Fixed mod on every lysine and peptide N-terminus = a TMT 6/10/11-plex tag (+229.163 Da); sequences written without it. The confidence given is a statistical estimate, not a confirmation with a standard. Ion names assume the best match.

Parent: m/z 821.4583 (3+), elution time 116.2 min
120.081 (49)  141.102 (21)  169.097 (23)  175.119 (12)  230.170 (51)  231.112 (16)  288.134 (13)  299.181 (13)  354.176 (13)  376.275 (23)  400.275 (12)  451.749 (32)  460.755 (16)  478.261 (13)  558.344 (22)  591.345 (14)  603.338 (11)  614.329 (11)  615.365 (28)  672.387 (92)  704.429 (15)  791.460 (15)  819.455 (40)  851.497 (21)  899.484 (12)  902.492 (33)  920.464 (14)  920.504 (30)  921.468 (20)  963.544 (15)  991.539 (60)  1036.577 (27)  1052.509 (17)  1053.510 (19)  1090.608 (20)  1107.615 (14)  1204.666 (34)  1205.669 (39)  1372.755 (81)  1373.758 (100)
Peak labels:
m/z 175.119: y1 +R
m/z 478.261: y4 +TTT
m/z 591.345: y5 +I
m/z 704.429: y6 +I
m/z 851.497: y7 +F
m/z 1036.577: y9 +GQ
m/z 1107.615: y10 +A
m/z 1204.666: y11 +P
m/z 1372.755: y13 +PA
m/z 400.275: b2 +GL
m/z 558.344: b4 +GT
m/z 615.365: b5 +G
m/z 672.387: b6 +G
m/z 819.455: b7 +F
m/z 920.504: b8 +T
m/z 991.539: b9 +A
m/z 1090.608: b10 +V
m/z 902.492: b8-H2O
m/z 791.460: a7
m/z 963.544: a9
m/z 141.102: internal PA-CO
m/z 169.097: internal PA
m/z 354.176: internal PAGQ
m/z 614.329: internal PAGQFI
m/z 120.081: immonium F
m/z 230.170: cleaved tag
m/z 1205.669: y11 iso1
m/z 1373.758: y13 iso1
Sequence: GLGTGGFTAVPAPAGQFIITTTR
ID confidence: 99%
Modified residues: only the fixed ones; Formula: C109[13C]4H181N28[15N]O32; Monoisotopic mass: 2461.3532 Da; Matched intensity: 81%; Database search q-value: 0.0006; From protein: 3'(2'),5'-bisphosphate nucleotidase 1 (Dmel\CG7789, Q9VAG9); Protein's organism: Drosophila melanogaster; Precursor neutral mass: 2461.353 Da; Residues whose order the peaks leave open: G1-L2, G3-T4, P11-A12, G15-Q16

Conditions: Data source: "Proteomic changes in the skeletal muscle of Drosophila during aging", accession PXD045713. Species: Drosophila melanogaster. Peptides were generated by digestion with trypsin. Spectra were acquired by HCD fragmentation; the instrument was Orbitrap Fusion.